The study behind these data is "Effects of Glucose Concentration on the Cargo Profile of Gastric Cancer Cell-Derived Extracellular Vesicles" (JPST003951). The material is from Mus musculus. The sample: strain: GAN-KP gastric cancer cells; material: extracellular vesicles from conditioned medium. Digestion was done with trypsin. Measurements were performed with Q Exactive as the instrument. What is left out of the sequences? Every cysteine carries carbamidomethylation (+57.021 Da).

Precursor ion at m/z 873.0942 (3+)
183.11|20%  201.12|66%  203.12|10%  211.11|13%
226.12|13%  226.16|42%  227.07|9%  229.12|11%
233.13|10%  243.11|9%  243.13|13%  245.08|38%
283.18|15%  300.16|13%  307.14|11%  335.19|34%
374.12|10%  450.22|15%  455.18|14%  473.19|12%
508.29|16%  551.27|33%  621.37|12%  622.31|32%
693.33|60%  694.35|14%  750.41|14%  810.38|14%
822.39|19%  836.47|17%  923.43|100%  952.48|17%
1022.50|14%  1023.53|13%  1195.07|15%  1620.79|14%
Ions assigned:
335.19	y3 +TSK
450.22	y4 +D
551.27	y5 +T
622.31	y6 +A
693.33	y7 +A
822.39	y8 +E
923.43	y9 +T
1022.50	y10 +V
1620.79	y15
1195.07	y22++
229.12	b2 +EV
473.19	b4 +ED
211.11	b2-H2O
455.18	b4-H2O
201.12	a2
226.12	int(PQ)
226.16	int(PK)
227.07	int(ED-H2O)
243.13	int(EL)
245.08	int(ED)
283.18	int(GPK)
300.16	int(ELG)
374.12	int(EDE)
Top hit: EVEDELGPKPQLEMVTEAATDTSK 90%
Modifications: none; Molecular formula: C110H181N27O44S; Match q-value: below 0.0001; Residues whose order the peaks leave open: E1-V2, E3-D4, E5-K9, P10-M14, T22-K24